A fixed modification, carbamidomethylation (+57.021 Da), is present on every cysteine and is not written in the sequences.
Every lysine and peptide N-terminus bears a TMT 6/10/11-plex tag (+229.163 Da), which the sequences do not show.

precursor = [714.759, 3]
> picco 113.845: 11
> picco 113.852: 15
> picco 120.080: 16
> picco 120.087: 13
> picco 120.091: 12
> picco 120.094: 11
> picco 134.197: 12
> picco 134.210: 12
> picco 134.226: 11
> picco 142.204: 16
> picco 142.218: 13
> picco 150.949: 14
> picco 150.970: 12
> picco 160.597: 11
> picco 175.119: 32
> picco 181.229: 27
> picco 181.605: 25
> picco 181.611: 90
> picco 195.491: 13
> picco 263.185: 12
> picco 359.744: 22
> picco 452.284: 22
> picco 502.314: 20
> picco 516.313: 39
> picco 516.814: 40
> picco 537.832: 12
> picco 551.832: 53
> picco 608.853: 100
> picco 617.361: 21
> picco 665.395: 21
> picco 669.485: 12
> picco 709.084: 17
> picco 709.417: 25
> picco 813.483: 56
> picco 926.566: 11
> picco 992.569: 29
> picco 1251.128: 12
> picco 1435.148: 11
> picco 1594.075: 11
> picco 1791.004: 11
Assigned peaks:
608.853: b7(2+)
813.483: y7
551.832: b6(2+)
516.814: b5(2+) 13C
516.313: b5(2+)
175.119: y1
709.417: p-NH3(3+) 13C
359.744: b2(2+)
452.284: b4(2+)
665.395: b8(2+)
617.361: y5
709.084: p-NH3(3+)
926.566: y8
Best hit: KMANQANIPVITLDR
ID confidence: 99%
Other possibilities: nothing close
Modifications: only the fixed ones
Elemental formula: C88[13C]8H166N24[15N]2O26S
Matched intensity: 50%
Protein: Ribose import binding protein RbsB (rbsB, P02925)
Organism: Escherichia coli
Neutral mass: 2141.255 Da
Specificity: one end was not made by the enzyme
Order taken from the database: K1-M2, A3-N4, P9-V10, I11-D14

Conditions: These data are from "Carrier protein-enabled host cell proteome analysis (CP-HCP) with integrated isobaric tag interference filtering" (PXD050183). The origin of the sample is Escherichia coli. Experimental condition: strain: DH5-alpha; material: cell lysate digest; medium: LB broth. Protease for the digest: trypsin. Fragmentation: HCD; instrument: Orbitrap Fusion.